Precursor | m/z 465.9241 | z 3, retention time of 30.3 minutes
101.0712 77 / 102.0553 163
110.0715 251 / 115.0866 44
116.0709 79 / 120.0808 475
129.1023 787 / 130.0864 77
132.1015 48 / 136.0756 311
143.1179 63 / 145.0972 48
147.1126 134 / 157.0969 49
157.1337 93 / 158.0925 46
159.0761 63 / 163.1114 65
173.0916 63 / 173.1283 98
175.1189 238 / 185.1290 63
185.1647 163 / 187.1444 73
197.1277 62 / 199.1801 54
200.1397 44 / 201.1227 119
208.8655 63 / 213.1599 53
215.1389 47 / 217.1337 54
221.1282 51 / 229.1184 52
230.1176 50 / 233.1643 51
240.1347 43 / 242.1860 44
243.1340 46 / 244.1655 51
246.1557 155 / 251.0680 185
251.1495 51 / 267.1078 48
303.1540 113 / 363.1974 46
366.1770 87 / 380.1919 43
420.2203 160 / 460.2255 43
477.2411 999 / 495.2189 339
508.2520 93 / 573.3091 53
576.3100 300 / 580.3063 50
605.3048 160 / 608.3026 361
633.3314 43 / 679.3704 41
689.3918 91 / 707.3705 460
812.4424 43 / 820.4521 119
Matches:
1. DIHEIVLVGGSTR, probability 99%
Molecular formula: C60H102N18O20; Error: -0.9 ppm; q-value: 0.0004; Observed mass: 1394.750 Da; Residues whose order the peaks leave open: D1-I2, S11-T12
Matched peaks: 102.0553 (E immonium); 110.0715 (H immonium); 129.1023 (internal VG-CO); 157.0969 (internal VG); 158.0925 (y1-NH3+); 175.1189 (y1+); 185.1647 (internal IV-CO); 201.1227 (a2+); 213.1599 (internal IV); 215.1389 (internal EI-CO); 229.1184 (b2+); 230.1176 (y5-H2O++); 243.1340 (internal EI); 251.1495 (internal IH); 267.1078 (internal HE); 363.1974 (y3+); 366.1770 (b3+); 380.1919 (internal IHE); 420.2203 (y4+); 477.2411 (y5+); 495.2189 (b4+); 576.3100 (y6+); 580.3063 (a5+); 608.3026 (b5+); 689.3918 (y7+); 707.3705 (b6+); 820.4521 (b7+)

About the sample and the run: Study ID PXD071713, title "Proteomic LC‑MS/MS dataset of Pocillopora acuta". The sample comes from Pocillopora acuta. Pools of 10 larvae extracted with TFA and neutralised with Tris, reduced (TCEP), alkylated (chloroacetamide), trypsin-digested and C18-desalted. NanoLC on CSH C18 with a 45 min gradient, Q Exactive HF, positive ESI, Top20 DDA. The sample: material: whole larvae (pool of 10); time: planula larva. Protease: trypsin. Instrument: Q Exactive HF, HCD.